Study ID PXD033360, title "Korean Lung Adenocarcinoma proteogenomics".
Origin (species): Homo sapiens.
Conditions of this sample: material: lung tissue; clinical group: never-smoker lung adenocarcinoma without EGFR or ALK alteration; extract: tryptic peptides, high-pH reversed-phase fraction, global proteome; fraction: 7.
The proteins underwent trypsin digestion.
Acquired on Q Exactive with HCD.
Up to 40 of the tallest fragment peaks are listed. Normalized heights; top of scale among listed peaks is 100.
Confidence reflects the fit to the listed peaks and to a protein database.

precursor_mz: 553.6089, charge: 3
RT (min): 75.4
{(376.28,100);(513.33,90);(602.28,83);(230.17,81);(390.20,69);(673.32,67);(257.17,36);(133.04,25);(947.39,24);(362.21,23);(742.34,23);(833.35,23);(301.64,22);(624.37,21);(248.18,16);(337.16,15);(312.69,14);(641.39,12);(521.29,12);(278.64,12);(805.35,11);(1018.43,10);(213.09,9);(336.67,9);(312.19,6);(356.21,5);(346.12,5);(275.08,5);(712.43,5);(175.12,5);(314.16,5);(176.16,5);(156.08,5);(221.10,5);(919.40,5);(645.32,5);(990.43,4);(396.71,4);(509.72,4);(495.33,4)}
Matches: {"(tmt)-C(cam)PDAC(cam)NAQHK(tmt)": "secure, 99%"}
Precursor mass error: -1.3 ppm; Explained intensity: 84%; Cleavages seen: 8 of 9; Protein's organism: Homo sapiens; Neutral mass: 1657.805 Da
Peak identities:
376.28 y1
513.33 y2
257.17 y2++
641.39 y3
712.43 y4
390.20 b1
602.28 b3
673.32 b4
833.35 b5
947.39 b6
1018.43 b7
495.33 y2-H2O
624.37 y3-NH3
312.69 y3-NH3++
362.21 a1
645.32 a4
805.35 a5
919.40 a6
990.43 a7
213.09 internal-PD
275.08 internal-C(cam)N
337.16 internal-AQH
346.12 internal-AC(cam)N
133.04 C(cam) immonium
230.17 intact tag